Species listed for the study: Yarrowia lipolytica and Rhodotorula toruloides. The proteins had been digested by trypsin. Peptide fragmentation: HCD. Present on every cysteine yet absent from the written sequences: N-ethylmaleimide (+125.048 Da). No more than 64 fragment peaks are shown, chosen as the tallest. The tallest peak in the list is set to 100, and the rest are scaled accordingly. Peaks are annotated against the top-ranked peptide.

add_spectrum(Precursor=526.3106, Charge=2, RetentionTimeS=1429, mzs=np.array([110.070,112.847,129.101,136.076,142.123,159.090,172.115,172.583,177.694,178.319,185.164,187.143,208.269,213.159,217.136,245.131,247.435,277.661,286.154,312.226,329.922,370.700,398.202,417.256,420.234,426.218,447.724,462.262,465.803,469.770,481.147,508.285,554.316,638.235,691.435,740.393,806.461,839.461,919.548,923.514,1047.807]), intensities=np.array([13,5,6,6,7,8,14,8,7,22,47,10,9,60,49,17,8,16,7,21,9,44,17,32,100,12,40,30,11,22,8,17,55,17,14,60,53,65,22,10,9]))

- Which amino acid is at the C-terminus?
  The residue is lysine (K).

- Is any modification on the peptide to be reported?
  No modifications to list.

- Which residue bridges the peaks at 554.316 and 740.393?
  A gap of 186.077 fits tryptophan (W), residue mass 186.079.

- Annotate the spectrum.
  Imm-H 110.070; y1-H2O 129.101; Imm-W 159.090; a2 185.164; b2 213.159; y5++ 277.661; int VW 286.154; b3 312.226; y6++ 370.700; y4 417.256; y7++ 420.234; y8++ 469.770; y5 554.316; y6 740.393; y7 839.461

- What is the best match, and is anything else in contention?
  LVVWHGGRK 0.99

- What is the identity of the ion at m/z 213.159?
  At m/z 213.159: b2, corresponding to the first 2 residues (LV), charge 1+.

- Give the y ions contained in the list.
  y4, y5, y6, y7 and y8.